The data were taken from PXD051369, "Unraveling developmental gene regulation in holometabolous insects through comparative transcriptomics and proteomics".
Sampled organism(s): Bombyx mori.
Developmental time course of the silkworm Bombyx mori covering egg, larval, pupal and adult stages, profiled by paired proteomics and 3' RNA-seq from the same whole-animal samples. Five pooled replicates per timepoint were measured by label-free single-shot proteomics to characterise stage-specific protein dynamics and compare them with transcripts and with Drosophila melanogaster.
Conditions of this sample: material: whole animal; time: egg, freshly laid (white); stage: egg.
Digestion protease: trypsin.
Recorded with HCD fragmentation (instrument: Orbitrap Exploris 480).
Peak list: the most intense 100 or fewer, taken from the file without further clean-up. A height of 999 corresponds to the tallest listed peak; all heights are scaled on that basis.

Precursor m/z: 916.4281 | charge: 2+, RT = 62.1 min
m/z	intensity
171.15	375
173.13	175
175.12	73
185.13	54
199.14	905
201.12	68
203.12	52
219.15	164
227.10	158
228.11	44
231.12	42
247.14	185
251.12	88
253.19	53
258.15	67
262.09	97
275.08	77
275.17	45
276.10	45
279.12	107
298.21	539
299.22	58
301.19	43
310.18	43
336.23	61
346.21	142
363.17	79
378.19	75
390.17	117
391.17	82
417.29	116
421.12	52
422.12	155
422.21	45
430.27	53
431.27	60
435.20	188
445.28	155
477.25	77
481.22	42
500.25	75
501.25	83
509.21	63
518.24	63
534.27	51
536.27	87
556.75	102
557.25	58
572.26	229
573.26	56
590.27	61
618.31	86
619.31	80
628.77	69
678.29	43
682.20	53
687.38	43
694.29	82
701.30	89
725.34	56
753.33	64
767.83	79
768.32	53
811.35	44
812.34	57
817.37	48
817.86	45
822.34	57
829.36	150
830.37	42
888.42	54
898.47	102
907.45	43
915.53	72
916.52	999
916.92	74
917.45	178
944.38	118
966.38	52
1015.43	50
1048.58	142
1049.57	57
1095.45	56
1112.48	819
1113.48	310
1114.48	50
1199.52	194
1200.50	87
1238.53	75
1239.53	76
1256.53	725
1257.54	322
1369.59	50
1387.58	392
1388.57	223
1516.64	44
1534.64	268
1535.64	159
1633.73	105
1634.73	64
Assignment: VVVFMGSPADQEHC[+57.0215]QK [0.99]
Monoisotopic mass: 1830.8393 Da
Precursor error: +1.3 ppm
Cleavages seen: 12 of 15
Peak assignments: 171.15 a2, 199.14 b2, 219.15 internal VF-CO, 247.14 internal VF, 251.12 internal FM-CO, 258.15 y2-NH3, 275.17 y2, 276.10 internal MGS, 279.12 internal FM, 298.21 b3, 299.22 b3 isotope, 346.21 internal VVF, 378.19 internal VFM, 417.29 a4, 435.20 y3, 445.28 b4, 477.25 internal VVFM, 556.75 y9(2+), 557.25 y9(2+) isotope, 572.26 y4, 628.77 y11(2+), 678.29 internal PADQEH, 694.29 y12(2+), 701.30 y5, 767.83 y13(2+), 768.32 y13(2+) isotope, 811.35 y6-H2O, 812.34 y6-NH3, 817.37 y14(2+), 829.36 y6, 830.37 y6 isotope, 1015.43 y8, 1095.45 y9-NH3, 1112.48 y9, 1113.48 y9 isotope, 1114.48 y9 2nd isotope, 1199.52 y10, 1238.53 y11-H2O, 1239.53 y11-H2O isotope, 1256.53 y11, 1257.54 y11 isotope, 1387.58 y12, 1388.57 y12 isotope, 1516.64 y13-H2O, 1534.64 y13, 1535.64 y13 isotope